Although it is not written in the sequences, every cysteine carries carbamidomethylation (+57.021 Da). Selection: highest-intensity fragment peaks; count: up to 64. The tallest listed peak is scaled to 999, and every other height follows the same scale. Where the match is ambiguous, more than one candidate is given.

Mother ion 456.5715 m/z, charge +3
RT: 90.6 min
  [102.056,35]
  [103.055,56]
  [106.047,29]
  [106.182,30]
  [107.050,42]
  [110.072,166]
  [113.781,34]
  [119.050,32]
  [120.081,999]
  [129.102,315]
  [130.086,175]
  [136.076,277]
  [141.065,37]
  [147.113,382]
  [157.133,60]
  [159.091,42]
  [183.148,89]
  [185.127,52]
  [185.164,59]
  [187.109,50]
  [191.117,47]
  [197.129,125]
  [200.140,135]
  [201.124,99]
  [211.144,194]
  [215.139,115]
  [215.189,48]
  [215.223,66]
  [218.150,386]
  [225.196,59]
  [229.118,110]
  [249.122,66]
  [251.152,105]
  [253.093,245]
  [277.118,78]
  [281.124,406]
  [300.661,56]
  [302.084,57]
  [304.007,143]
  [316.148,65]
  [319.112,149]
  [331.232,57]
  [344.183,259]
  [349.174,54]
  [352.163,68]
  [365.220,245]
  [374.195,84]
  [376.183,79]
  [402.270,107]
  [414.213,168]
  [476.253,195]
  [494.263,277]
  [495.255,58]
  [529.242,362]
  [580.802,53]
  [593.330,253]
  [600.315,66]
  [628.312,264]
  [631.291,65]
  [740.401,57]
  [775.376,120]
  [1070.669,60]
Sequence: YIHDVFVEFAK
Probability correct: 99%
Modifications: none | Formula: C67H94N14O17 | Calculated mass: 1366.6921 Da | Precursor error: +0.4 ppm | Cleavages seen: 8 of 10 | Source protein: Methyl-accepting chemotaxis protein (HCBAA847_2185, A0AAI8MPP3) | Residues: 385-395 | Taxon: Helicobacter cinaedi | Observed mass: 1366.693 Da | Residues the ladder does not order: Y1-H3
Identified fragments:
120.081,imm(F)
218.150,y(2)
147.113,y(1)
529.242,b(4)
129.102,y(1)-H2O
494.263,y(4)
136.076,imm(Y)
628.312,b(5)
593.330,y(5)
253.093,int(HD)
365.220,y(3)
476.253,y(4)-H2O
130.086,y(1)-NH3
414.213,b(3)
110.072,imm(H)
200.140,y(2)-H2O
775.376,b(6)
229.118,int(VE)
251.152,int(IH)
201.124,y(2)-NH3
277.118,int(EF)
352.163,int(HDV)
600.315,a(5)
249.122,int(EF-CO)
740.401,y(6)
102.056,imm(E)

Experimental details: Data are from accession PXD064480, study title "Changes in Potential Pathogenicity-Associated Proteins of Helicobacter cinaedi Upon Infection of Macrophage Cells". The sample under study is from Helicobacter cinaedi CCUG 18818 = ATCC BAA-847. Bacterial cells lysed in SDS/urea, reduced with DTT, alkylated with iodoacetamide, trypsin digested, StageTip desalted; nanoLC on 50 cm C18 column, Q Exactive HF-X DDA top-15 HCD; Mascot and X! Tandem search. Experimental condition: strain: ATCC BAA-847. The protein sample was treated with trypsin for digestion.